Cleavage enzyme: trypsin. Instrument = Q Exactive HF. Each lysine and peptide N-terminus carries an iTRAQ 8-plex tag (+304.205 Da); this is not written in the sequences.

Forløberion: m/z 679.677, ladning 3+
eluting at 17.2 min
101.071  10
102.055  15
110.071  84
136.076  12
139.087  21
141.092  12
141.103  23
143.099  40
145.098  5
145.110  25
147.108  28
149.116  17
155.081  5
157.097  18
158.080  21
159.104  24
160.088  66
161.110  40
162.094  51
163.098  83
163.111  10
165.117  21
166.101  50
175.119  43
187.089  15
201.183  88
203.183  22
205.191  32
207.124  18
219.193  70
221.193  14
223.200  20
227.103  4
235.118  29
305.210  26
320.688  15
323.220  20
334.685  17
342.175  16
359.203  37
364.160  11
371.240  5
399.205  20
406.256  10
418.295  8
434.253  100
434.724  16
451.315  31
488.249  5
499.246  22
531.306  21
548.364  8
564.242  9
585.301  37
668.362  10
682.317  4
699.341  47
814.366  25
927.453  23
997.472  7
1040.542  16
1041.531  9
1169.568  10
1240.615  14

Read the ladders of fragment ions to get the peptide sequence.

The precursor sits at m/z 679.677 with charge 3+, so the neutral mass is 2036.009 Da.

From a start of water plus a proton (19.018), the y ions read from the C-terminal end:
y1 175.119: +156.101 = R
y3 359.203: +184.084 = a gap that could be P + S
y4 488.249: +129.046 = E
y5 585.301: +97.052 = P
y6 699.341: +114.040 = N
y7 814.366: +115.025 = D
y8 927.453: +113.087 = L/I
y9 1040.542: +113.089 = L/I
y10 1169.568: +129.026 = E
y11 1240.615: +71.047 = A
Step from the final y ion to the whole peptide (MH+): 796.40 = an open gap

b series | from N-terminus | start H+ (1.007):
b1 434.253: +433.246 = E with the terminal +304.21
b2 531.306: +97.053 = P
b3 668.362: +137.056 = H
b? 997.472: +329.110 = an open gap

Joining the ladders at b 668.362 and y 1240.615: 129.05 = E

From these steps alone: EPHEAELLDNPE(184.084 Da)R. L stands for leucine or isoleucine, which have the same mass.

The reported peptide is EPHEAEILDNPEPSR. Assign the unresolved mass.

- PS: calculated 184.085, observed 184.084
Whole peptide: calculated 2036.012 Da, measured 2036.009.

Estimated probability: 99%
Fragment matches:
y1 175.119
y3 359.203
y4 488.249
y5 585.301
y6 699.341
y7 814.366
y8 927.453
y9 1040.542
y10 1169.568
y11 1240.615
b1 434.253
b2 531.306
b3 668.362
b3++ 334.685
b4++ 399.205
b5++ 434.724
b6 997.472
b6++ 499.246
y3-NH3 342.175
y6-NH3 682.317
a1 406.256
int(PHE) 364.160
int(PHEAE) 564.242
imm(E) 102.055
imm(H) 110.071
intact tag 305.210